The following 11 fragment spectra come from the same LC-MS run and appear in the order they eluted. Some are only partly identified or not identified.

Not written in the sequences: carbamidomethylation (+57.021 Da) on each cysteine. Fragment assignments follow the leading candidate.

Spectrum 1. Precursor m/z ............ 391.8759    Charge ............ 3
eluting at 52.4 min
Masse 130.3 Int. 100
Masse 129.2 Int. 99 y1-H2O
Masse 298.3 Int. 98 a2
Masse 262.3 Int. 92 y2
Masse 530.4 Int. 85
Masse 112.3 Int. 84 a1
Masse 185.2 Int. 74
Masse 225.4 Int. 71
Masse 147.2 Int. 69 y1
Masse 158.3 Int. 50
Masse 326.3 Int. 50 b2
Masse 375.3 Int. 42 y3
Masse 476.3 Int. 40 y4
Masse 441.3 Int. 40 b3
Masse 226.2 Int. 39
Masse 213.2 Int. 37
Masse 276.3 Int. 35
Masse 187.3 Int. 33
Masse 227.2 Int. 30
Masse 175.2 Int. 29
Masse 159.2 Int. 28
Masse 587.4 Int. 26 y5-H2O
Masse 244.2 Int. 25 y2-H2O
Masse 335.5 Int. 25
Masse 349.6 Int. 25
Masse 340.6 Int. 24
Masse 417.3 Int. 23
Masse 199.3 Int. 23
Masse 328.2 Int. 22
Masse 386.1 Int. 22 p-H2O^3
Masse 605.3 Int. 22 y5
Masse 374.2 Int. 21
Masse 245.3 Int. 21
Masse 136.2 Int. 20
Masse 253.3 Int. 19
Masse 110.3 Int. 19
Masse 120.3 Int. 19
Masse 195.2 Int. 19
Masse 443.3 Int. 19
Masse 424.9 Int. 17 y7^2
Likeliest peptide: (+26)-LWDKETLDK
Confidence: fairly high, 85%
Competing matches: anything else - very low, 15%
Calculated monoisotopic mass: 1172.6077 Da; Precursor error: -1.6 ppm; Explained intensity: 44%; Cleavages seen: 7 of 8; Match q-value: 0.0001; Precursor neutral mass: 1172.606 Da

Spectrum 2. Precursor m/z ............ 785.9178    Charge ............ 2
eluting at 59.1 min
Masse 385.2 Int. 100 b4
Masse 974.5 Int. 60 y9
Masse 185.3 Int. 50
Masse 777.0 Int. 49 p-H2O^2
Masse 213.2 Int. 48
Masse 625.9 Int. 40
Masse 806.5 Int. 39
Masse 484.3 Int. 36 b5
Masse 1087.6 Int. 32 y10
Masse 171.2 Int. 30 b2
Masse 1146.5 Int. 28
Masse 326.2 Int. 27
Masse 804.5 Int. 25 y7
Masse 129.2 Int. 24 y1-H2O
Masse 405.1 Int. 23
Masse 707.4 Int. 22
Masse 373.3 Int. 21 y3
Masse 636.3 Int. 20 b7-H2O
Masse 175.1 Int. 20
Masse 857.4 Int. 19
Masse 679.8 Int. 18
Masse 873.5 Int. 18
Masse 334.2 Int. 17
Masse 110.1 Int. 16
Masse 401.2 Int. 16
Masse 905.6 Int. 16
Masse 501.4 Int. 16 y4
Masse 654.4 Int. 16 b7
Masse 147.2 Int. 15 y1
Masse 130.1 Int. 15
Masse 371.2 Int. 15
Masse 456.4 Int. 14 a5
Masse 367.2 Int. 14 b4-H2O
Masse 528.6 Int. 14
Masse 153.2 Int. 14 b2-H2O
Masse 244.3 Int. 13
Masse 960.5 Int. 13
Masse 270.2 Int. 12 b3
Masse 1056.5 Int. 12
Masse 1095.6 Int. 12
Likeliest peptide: (ac)-AGVDVLGISTDKPEK
Confidence: medium, 80%
Competing matches: anything else - very low, 20%
Precursor neutral mass: 1569.821 Da

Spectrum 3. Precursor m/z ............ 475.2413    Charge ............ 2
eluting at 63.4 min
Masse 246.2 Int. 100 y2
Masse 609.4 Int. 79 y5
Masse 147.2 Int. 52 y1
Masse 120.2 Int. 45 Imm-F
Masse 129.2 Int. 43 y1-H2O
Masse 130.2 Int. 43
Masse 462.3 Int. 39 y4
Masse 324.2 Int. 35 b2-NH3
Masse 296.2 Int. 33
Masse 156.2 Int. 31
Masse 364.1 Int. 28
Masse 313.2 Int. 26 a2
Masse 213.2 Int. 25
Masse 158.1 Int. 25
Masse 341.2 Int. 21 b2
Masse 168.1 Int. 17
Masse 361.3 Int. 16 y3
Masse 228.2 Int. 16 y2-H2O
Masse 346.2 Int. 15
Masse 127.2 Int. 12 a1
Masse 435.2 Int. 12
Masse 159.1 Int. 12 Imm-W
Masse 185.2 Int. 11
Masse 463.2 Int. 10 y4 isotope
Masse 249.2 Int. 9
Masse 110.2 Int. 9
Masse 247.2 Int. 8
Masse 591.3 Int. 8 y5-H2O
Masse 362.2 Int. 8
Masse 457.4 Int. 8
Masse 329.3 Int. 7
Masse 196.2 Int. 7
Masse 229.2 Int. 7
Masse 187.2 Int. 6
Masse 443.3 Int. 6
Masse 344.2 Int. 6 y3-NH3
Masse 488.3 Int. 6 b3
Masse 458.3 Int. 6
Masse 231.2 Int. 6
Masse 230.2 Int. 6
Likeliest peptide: (+26)-QWFTDVK
Confidence: fairly high, 90%
Calculated monoisotopic mass: 948.4705 Da; Precursor error: -2.6 ppm; Explained intensity: 61%; Cleavages seen: 5 of 6; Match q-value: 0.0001; Precursor neutral mass: 948.468 Da

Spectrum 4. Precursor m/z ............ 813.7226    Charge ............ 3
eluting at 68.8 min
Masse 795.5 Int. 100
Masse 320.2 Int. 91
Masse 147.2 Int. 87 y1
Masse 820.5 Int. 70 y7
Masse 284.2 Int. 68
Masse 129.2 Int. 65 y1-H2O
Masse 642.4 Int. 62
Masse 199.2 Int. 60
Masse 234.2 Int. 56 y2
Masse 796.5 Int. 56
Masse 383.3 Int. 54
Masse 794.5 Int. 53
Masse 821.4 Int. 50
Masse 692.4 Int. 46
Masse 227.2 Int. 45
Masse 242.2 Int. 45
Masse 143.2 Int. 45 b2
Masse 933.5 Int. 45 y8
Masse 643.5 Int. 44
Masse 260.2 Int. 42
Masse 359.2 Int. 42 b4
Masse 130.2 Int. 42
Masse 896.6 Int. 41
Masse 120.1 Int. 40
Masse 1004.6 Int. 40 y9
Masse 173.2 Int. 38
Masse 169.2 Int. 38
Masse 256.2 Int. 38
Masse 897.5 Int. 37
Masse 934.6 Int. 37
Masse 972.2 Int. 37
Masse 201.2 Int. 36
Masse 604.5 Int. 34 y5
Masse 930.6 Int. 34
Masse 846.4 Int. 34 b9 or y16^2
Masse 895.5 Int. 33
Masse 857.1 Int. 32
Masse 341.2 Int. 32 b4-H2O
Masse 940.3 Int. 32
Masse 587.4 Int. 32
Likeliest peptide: AASEATSEVEVTSATALSEEQLSK selected as M+1
Confidence: very low, 25%
Competing matches: AASEATSEVEVTSATALSEEQ(deam)LSK - very low, 10%; anything else - medium, 65%
The 1 Da shift has two readings: isotope or deamidation.
Precursor neutral mass: 2438.146 Da (M+1 peak)

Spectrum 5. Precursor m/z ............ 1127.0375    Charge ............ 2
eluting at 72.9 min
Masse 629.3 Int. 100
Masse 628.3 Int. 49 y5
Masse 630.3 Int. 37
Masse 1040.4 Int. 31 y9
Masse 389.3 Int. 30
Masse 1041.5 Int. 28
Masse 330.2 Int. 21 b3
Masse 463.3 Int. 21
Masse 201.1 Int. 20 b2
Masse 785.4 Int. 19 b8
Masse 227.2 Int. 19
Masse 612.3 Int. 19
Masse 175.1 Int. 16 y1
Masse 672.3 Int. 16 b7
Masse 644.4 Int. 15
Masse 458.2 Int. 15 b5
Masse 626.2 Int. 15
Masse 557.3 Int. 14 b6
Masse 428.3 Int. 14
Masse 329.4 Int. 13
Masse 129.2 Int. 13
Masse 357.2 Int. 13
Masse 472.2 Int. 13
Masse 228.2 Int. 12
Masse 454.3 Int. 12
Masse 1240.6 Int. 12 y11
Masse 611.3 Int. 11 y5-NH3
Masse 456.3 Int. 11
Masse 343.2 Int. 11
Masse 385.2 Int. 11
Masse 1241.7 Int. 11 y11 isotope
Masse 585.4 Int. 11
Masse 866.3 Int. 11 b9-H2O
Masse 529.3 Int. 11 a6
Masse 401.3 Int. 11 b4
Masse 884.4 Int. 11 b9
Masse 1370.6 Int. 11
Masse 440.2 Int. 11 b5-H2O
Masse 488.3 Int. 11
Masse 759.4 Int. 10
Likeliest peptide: AEEAGVDLVEISPN(deam)AEPPVCR
Confidence: fairly high, 90%
Calculated monoisotopic mass: 2252.0631 Da; Precursor error: -1.2 ppm; Explained intensity: 39%; Cleavages seen: 12 of 20; Precursor neutral mass: 2252.060 Da

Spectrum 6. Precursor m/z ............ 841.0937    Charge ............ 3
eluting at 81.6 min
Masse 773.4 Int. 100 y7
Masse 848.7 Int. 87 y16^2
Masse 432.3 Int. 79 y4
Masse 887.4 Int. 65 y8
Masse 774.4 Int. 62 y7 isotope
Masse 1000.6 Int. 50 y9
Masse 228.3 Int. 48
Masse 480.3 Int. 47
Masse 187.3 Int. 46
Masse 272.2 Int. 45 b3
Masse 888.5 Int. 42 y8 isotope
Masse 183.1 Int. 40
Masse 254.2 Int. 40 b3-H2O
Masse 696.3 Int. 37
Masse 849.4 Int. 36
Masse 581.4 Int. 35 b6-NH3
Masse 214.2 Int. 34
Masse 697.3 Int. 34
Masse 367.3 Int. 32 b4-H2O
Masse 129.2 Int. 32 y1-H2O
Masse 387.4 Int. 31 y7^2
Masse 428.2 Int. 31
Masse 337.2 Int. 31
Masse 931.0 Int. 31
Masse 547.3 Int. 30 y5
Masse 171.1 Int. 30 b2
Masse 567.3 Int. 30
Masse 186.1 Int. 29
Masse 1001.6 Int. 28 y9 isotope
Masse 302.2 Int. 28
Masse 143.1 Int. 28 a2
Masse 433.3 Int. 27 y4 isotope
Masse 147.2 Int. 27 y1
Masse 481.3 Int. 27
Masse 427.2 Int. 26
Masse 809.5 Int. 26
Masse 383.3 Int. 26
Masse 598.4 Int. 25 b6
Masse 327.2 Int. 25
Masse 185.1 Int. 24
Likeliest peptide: GITINVVQPGPIDTDINPEDGPMK selected as M+1
Confidence: fairly high, 90%
Calculated monoisotopic mass: 2519.2578 Da; Explained intensity: 58%; Cleavages seen: 10 of 23; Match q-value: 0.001; Precursor neutral mass: 2520.259 Da (M+1 peak)

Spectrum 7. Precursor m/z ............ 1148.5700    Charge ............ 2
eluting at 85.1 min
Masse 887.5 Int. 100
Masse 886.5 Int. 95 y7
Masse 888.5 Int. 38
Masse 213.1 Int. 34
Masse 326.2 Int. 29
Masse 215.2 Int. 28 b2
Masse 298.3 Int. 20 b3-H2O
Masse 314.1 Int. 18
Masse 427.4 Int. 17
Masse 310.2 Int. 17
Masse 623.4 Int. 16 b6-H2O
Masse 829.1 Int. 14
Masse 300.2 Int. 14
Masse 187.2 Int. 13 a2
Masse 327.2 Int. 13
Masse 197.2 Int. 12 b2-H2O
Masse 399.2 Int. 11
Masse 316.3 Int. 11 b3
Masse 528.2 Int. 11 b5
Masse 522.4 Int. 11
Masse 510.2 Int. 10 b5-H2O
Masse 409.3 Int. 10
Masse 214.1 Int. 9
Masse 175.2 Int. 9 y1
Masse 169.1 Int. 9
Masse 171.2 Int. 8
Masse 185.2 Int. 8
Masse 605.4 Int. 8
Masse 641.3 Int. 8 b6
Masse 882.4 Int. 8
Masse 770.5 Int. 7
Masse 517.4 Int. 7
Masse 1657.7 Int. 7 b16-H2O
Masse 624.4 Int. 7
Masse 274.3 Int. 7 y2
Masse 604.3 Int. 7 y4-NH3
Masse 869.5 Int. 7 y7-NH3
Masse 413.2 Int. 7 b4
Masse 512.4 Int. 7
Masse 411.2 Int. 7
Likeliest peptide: TLTPDIPVLSEEDPPAW(diox)EVR
Confidence: very low, 35%
Competing matches: anything else - medium, 65%
Precursor neutral mass: 2295.125 Da

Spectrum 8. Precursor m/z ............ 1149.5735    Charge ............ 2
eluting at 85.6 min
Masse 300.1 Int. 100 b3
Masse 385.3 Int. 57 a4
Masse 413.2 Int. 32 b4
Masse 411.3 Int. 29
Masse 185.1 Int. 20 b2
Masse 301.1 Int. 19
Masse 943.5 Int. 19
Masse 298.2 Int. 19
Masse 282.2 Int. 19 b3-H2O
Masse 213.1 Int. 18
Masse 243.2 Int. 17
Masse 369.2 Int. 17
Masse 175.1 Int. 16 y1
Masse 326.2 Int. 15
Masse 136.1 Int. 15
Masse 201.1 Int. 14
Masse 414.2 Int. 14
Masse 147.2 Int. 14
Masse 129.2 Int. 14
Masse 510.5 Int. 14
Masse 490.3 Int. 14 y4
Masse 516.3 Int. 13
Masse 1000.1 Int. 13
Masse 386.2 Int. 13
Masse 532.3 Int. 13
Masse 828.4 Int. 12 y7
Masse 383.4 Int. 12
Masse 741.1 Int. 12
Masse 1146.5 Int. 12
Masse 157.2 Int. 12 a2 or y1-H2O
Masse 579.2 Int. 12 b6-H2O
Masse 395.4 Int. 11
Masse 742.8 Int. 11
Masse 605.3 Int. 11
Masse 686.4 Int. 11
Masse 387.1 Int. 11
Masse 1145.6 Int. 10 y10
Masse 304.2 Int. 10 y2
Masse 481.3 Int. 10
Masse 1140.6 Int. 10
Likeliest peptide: SPDIPSILVETGFISNHGEER selected as M+1
Confidence: high, 99%
Calculated monoisotopic mass: 2296.1335 Da; Explained intensity: 44%; Cleavages seen: 8 of 20; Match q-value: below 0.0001; Precursor neutral mass: 2297.132 Da (M+1 peak)

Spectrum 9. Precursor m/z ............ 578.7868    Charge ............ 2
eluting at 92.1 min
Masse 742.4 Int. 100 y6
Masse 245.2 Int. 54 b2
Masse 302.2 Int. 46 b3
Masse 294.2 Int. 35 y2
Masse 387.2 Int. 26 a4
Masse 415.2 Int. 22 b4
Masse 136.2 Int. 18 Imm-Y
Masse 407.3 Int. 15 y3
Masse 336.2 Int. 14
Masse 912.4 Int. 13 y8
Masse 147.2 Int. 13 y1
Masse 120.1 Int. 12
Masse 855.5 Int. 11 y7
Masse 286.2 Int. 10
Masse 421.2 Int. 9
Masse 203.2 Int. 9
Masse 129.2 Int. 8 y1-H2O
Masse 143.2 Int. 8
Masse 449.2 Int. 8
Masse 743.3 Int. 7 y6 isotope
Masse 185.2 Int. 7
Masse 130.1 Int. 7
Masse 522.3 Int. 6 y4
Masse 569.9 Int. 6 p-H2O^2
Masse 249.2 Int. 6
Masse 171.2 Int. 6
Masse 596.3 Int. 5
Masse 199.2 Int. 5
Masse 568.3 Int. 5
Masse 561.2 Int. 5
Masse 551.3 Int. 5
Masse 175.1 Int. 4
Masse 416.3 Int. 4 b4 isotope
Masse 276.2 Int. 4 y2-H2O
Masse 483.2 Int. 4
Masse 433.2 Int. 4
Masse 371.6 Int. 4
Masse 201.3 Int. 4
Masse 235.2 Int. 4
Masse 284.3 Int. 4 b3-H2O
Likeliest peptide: FN(-nh3)GLYGDIFK
Confidence: medium, 65%
Competing matches: anything else - very low, 35%
Precursor neutral mass: 1155.559 Da

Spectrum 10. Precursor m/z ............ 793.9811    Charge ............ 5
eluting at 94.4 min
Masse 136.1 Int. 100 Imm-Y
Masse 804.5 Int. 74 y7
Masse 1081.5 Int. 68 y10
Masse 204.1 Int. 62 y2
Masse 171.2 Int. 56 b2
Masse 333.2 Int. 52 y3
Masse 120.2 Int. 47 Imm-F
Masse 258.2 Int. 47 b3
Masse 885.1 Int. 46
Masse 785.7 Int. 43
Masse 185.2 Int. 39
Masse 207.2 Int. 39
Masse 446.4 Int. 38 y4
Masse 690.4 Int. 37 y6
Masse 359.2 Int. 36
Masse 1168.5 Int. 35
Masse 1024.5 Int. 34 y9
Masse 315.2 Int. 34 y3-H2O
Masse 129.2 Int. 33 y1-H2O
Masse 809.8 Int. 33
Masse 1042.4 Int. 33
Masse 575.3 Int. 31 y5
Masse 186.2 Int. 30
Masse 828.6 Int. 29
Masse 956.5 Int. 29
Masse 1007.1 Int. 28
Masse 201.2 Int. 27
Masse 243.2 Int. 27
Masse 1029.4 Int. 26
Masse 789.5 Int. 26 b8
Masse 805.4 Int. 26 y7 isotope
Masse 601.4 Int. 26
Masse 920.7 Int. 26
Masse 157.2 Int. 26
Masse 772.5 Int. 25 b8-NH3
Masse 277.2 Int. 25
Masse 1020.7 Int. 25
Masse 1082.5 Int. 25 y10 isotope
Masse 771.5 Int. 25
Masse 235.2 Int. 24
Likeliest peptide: IGSFEAALLAYVDR(cit)DHAPLMQEINQTGGYNDEIEGK
Confidence: very low, 30%
Competing matches: IGSFEAALLAYVDRDHAPLMQEIN(deam)QTGGYNDEIEGK - very low, 25%; IGSFEAALLAYVDRDHAPLMQ(deam)EINQTGGYNDEIEGK - very low, 10%; IGSFEAALLAYVDRDHAPLMQEINQ(deam)TGGYNDEIEGK - very low, 10%; anything else - very low, 25%
These differ only in where the modification sits.
Precursor neutral mass: 3964.869 Da

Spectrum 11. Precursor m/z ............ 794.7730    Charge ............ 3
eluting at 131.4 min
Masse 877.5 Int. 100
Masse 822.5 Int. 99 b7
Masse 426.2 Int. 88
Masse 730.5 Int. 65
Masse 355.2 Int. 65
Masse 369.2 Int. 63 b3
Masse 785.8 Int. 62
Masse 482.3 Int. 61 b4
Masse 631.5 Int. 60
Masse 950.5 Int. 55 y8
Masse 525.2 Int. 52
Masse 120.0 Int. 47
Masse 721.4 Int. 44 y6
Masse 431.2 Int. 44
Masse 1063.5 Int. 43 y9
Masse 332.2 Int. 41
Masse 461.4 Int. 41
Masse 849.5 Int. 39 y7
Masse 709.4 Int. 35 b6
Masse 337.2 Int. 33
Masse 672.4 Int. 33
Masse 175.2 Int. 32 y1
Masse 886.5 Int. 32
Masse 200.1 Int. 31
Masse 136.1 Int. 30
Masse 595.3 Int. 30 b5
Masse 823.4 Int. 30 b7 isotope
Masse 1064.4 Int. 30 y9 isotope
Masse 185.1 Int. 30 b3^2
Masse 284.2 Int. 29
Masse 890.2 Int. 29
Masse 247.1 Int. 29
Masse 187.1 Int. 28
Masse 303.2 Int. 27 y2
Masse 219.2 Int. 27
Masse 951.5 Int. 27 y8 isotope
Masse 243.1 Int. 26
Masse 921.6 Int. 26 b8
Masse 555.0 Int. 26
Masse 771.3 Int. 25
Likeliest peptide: (+26)-VDQLINLVGELVITQSM(ox)LAQR
Confidence: fairly high, 90%
Calculated monoisotopic mass: 2381.2988 Da; Precursor error: -0.7 ppm; Explained intensity: 39%; Cleavages seen: 12 of 20; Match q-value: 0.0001; Precursor neutral mass: 2381.297 Da

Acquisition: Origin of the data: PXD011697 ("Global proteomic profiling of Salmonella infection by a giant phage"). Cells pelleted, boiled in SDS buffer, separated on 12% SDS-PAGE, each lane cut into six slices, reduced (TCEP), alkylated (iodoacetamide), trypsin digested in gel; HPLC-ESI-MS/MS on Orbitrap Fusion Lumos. Recorded for this sample: organism: Salmonella enterica serovar Typhimurium; material: cells; medium: M9CA medium with glucose. Enzyme used for proteolysis: trypsin. For these measurements the instrument was Orbitrap Fusion Lumos. Fragments were measured at unit resolution, so match them within 0.5 m/z.